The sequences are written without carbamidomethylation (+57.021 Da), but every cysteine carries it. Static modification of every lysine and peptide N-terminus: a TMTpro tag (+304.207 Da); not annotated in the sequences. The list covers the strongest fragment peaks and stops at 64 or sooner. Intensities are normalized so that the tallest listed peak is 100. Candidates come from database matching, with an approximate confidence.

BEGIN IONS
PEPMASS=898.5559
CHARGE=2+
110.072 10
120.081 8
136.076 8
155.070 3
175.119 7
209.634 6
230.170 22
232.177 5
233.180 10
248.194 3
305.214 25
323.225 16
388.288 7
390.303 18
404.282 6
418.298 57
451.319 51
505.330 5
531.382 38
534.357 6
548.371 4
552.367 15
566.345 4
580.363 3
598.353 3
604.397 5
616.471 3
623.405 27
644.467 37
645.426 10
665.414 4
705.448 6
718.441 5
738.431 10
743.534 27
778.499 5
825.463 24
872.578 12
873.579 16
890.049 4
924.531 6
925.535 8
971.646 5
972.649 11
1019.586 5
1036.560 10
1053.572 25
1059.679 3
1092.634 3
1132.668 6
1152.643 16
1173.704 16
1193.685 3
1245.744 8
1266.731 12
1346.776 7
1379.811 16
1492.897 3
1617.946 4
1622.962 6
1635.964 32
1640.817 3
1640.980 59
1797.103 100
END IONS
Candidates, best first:
1. LLLVEVSDATK [0.99]
Calculated monoisotopic mass: 1795.0952 Da
Share of listed intensity explained: 47%
Bonds covered: 10 of 10
Organism: Python bivittatus
Ion assignments:
305.214,intact tag
390.303,a1+
418.298,b1+
451.319,y1+
531.382,b2+
534.357,y2-H2O+
552.367,y2+
616.471,a3+
623.405,y3+
644.467,b3+
738.431,y4+
743.534,b4+
825.463,y5+
872.578,b5+
890.049,p-NH3++
924.531,y6+
971.646,b6+
1053.572,y7+
1152.643,y8+
1173.704,b8+

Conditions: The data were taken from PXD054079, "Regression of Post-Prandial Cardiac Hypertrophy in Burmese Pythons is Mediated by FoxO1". The specimen is from Python bivittatus. Recorded for this sample: material: heart ventricle tissue; mixed: pooled feeding timepoints (TMT multiplex). Protease used: trypsin. The mass spectrometer used for acquisition was Q Exactive HF-X. Fragment peaks have been charge-reduced to 1+ wherever their charge could be determined.